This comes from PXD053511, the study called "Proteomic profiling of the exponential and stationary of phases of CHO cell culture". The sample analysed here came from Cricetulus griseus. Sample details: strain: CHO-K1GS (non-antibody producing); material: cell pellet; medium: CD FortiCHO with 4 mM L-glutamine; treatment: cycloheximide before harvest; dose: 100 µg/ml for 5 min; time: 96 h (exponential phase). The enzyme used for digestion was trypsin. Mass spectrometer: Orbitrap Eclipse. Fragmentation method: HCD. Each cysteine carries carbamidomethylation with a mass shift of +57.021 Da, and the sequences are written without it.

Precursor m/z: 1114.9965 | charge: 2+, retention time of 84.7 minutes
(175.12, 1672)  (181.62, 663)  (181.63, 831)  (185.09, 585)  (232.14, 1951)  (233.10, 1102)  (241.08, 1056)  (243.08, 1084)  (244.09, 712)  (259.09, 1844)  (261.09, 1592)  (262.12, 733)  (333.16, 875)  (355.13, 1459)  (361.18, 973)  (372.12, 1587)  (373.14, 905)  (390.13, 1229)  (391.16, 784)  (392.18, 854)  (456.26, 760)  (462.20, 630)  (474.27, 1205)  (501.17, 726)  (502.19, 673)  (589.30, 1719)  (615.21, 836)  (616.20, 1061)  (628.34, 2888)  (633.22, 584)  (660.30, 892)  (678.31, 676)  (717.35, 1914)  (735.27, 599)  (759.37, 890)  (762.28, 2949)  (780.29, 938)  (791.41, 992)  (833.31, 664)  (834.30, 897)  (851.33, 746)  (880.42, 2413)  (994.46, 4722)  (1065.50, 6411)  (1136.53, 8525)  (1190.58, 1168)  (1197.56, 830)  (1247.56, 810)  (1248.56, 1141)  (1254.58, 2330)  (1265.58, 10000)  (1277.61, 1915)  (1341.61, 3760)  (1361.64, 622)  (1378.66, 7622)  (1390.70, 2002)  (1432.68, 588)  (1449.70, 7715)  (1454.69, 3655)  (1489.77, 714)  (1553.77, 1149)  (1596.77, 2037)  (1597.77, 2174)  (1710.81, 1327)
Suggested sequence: EMEENFALEAANYQDT[+27.9949]IGR
Reliability: probable
Lower-ranked matches: -
Mods: formylation on T16
Theoretical neutral mass: 2227.9692 Da
Precursor mass error: +4.2 ppm
Intensity explained: 76%
Backbone bonds with an ion: 16 of 18
From protein: Vimentin (VIM, P48670)
Location: 328-346
Species: Cricetulus griseus
Order not fixed by the main ion series: E1-M2, T16-I17
Peaks accounted for: 175.12 [y(1)], 232.14 [y(2)], 474.27 [y(4)], 589.30 [y(5)], 717.35 [y(6)], 880.42 [y(7)], 994.46 [y(8)], 1065.50 [y(9)], 1136.53 [y(10)], 1265.58 [y(11)], 1378.66 [y(12)], 1449.70 [y(13)], 1596.77 [y(14)], 1710.81 [y(15)], 261.09 [b(2)], 390.13 [b(3)], 633.22 [b(5)], 780.29 [b(6)], 851.33 [b(7)], 456.26 [y(4)-H2O], 1247.56 [y(11)-H2O], 1361.64 [y(12)-NH3], 1432.68 [y(13)-NH3], 243.08 [b(2)-H2O], 372.12 [b(3)-H2O], 501.17 [b(4)-H2O], 615.21 [b(5)-H2O], 616.20 [b(5)-NH3], 762.28 [b(6)-H2O], 833.31 [b(7)-H2O], 834.30 [b(7)-NH3], 233.10 [a(2)], 241.08 [int EE-H2O], 244.09 [int EN], 259.09 [int EE], 262.12 [int NF], 333.16 [int NFA], 355.13 [int EEN-H2O], 373.14 [int EEN], 391.16 [int ENF], 462.20 [int ENFA], 1248.56 [y(11)-H2O M+1], 1597.77 [y(14) M+1]